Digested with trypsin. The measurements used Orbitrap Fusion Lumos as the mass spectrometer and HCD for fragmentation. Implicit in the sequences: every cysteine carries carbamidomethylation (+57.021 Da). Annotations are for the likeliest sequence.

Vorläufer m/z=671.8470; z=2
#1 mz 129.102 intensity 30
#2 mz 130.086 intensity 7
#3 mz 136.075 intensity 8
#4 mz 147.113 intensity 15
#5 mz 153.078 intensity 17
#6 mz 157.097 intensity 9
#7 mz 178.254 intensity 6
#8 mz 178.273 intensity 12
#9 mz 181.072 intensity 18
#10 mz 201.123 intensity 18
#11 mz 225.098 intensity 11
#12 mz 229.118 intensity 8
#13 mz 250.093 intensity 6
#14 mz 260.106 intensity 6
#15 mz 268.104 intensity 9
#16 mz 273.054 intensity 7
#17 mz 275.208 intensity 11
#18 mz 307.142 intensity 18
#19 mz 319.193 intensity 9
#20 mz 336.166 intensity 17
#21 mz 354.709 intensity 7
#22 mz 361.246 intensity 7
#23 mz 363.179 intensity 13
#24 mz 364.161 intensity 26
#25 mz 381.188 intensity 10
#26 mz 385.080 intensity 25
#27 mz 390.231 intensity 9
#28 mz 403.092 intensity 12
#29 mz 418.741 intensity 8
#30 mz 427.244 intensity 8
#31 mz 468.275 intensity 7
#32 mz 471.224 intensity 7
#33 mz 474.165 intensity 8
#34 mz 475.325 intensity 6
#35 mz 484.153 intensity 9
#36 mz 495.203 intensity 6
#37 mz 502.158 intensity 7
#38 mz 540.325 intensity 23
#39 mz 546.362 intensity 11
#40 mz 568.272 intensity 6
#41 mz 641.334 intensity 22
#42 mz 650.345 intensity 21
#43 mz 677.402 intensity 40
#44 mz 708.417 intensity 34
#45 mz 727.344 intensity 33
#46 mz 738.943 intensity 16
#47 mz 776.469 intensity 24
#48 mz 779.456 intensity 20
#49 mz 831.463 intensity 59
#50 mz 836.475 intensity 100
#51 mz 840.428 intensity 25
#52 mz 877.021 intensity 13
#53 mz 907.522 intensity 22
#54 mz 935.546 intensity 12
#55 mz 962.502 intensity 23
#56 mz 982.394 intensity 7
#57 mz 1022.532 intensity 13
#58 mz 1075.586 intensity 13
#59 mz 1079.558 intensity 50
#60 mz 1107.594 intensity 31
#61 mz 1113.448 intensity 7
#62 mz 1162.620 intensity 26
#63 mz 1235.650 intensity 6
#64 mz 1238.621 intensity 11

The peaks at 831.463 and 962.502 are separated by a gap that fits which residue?
A residue mass of 131.040, that of methionine (M), matches the observed gap of 131.039.

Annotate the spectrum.
147.113: y1 +K | 361.246: y3 +TL | 831.463: y7 | 962.502: y8 +M | 1075.586: y9 +L | 1162.620: y10 +S | 181.072: b1 +[Carbamyl]-H | 268.104: b2 +S | 381.188: b3 +L | 129.102: y1-H2O | 130.086: y1-NH3 | 250.093: b2-H2O | 363.179: b3-H2O | 153.078: a1 | 471.224: internal PMLE

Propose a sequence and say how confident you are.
{"[Carbamyl]-HSLMPMLETLK": "highly likely"}

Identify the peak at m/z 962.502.
Assignment for m/z 962.502: y8, i.e. the last 8 residues (MPMLETLK), charge 1+.